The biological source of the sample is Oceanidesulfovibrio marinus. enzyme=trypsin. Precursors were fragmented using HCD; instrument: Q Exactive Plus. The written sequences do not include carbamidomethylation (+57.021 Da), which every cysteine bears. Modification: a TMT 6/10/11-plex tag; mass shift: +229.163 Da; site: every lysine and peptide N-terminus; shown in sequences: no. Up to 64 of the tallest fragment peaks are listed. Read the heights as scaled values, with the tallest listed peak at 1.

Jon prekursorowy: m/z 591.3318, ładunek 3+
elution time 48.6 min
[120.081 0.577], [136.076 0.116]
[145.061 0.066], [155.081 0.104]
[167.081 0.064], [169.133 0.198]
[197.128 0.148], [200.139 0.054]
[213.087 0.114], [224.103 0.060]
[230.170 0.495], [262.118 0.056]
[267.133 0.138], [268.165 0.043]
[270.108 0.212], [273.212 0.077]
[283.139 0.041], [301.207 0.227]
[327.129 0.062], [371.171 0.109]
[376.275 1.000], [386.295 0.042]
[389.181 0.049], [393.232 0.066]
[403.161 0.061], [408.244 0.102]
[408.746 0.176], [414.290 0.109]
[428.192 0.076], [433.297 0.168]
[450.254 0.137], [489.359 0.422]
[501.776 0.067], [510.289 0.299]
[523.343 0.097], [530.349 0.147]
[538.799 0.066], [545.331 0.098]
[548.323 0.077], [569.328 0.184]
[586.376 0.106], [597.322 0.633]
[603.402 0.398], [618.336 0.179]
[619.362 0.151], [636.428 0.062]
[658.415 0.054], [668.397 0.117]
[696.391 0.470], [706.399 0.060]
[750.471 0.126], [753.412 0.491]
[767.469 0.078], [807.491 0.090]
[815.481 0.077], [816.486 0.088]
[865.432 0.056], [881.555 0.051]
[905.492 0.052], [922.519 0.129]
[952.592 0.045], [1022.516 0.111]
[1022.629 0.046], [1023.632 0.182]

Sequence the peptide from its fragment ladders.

The precursor sits at m/z 591.3318 with charge 3+, so the neutral mass is 1770.974 Da.

y series, reading in from the C-terminus, initial value water plus a proton (19.018):
y1 376.275: +357.257 = K(+229.16)
y2 489.359: +113.084 = L/I
y3 603.402: +114.043 = N
y4 750.471: +147.069 = F
y5 807.491: +57.020 = G
y6 922.519: +115.028 = perhaps D
Delta (MH+ - last y): 849.46 = residues left unassigned

b series (read from the N-terminus; start 1.007, a proton):
b1 393.232: +392.225 = Y with the terminal +229.16
b2 450.254: +57.022 = G
b3 597.322: +147.068 = F
b4 696.391: +99.069 = V
b5 753.412: +57.021 = G
b? 1022.516: +269.104 = residues left unassigned

Given the precursor mass, the b ion at 753.412 and the y ion at 922.519 break bonds that are 97.06 apart: P

Reading, N- to C-terminus: YGFVGP[115.028]GFNLK (unresolved stretches are given as masses). I and L are not distinguished.

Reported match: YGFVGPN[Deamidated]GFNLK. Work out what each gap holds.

115.028: N[Deamidated], 115.027 by calculation
Its calculated mass is 1770.971 Da, and the precursor gives 1770.974.

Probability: 98%
Assignments:
120.081 F immonium
136.076 Y immonium
155.081 GP internal
213.087 PN[Deamidated] internal
230.170 intact tag
262.118 FN internal
270.108 GPN[Deamidated] internal
327.129 GPN[Deamidated]G internal
376.275 y1
393.232 b1
450.254 b2
489.359 y2
501.776 y7-17(2+)
510.289 y7(2+)
538.799 y8(2+)
569.328 a3
586.376 y3-17
597.322 b3
603.402 y3
668.397 a4
696.391 b4
750.471 y4
753.412 b5
807.491 y5
905.492 y6-17
922.519 y6
1022.516 b8